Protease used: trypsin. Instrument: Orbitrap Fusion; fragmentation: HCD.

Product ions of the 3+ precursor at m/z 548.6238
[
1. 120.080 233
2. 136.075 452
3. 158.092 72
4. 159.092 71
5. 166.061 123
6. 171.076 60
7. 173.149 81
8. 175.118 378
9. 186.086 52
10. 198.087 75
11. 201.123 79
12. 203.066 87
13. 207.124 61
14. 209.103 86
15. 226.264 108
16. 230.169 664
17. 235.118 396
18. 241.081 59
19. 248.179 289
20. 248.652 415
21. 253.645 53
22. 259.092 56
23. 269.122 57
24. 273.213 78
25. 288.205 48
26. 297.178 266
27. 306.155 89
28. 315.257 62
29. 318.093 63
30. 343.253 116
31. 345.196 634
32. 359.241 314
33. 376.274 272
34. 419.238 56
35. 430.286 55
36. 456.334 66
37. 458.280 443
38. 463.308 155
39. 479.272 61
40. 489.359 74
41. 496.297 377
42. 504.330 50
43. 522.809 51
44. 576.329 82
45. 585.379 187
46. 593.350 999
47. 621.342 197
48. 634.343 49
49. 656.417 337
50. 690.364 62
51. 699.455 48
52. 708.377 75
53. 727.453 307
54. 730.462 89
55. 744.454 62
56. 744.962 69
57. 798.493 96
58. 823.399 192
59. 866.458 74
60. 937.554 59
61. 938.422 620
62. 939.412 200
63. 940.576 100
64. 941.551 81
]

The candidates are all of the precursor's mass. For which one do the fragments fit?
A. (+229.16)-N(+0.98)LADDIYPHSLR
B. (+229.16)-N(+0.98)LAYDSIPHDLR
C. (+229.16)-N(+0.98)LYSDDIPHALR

C fits best. b and y ions matched to peaks: 4 for A, 5 for B and 13 for C.

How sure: very high, 99%
Peak annotations: 175.118 y1 | 288.205 y2 | 359.241 y3 | 496.297 y4 | 248.652 y4^2 | 593.350 y5 | 297.178 y5^2 | 345.196 b1 | 458.280 b2 | 621.342 b3 | 708.377 b4 | 823.399 b5 | 938.422 b6 | 158.092 y1-NH3 | 479.272 y4-NH3 | 576.329 y5-NH3 | 690.364 b4-H2O | 430.286 a2 | 203.066 SD internal | 207.124 PH-CO internal | 209.103 HA internal | 235.118 PH internal | 306.155 PHA internal | 318.093 SDD internal | 419.238 IPHA internal | 136.075 immonium Y | 230.169 cleaved tag